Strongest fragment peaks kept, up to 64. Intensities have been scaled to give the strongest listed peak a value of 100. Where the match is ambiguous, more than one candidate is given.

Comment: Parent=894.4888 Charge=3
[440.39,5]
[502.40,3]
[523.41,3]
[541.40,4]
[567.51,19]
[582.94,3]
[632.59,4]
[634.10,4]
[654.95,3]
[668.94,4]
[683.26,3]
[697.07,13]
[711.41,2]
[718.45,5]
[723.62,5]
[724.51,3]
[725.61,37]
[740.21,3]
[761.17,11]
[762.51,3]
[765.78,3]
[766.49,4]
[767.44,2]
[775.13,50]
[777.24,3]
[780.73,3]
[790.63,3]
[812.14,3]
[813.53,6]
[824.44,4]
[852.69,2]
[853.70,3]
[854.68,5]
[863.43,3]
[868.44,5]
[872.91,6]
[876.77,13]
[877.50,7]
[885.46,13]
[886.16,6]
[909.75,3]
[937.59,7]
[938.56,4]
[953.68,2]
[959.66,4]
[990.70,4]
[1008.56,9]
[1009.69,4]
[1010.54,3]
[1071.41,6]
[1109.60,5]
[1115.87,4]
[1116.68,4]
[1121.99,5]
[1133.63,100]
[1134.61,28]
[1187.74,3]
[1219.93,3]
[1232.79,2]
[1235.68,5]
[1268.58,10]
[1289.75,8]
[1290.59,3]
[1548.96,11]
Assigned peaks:
- y10, 1133.63
- y10^2, 567.51
- y12 +GV, 1289.75
- b5, 440.39
- b6 +T, 541.40
- b13^2, 582.94
- b14^2 +V, 632.59
- b15^2 +E, 697.07
- b16^2 +G, 725.61
- b17 +V, 1548.96
- b17^2, 775.13
- b26^2, 1268.58
- b6-H2O, 523.41
- y10 iso1, 1134.61
- y12 iso1, 1290.59
Interpretation: IVAGVTPGKGGQVVEGVPVFNTVEEAK (0.90)
Modifications: none
Formula: C120H197N31O38
Precursor mass error: +0.4 ppm
Backbone bonds with an ion: 8 of 26
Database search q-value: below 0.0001
Species: Staphylococcus aureus

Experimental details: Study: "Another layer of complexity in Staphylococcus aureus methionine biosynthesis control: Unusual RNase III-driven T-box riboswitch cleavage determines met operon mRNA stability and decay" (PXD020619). Organism(s): Staphylococcus aureus subsp. aureus str. Newman. Sample conditions: strain: Newman; material: cells; medium: chemically defined medium without methionine; treatment: methionine addition after methionine deprivation; dose: 10 mM methionine; time: 240 min after methionine addition; method: Orbitrap Elite, label-free. The digest was prepared with trypsin. Ion dissociation was performed by CID. The fragment scans are low resolution (about ±0.5 m/z).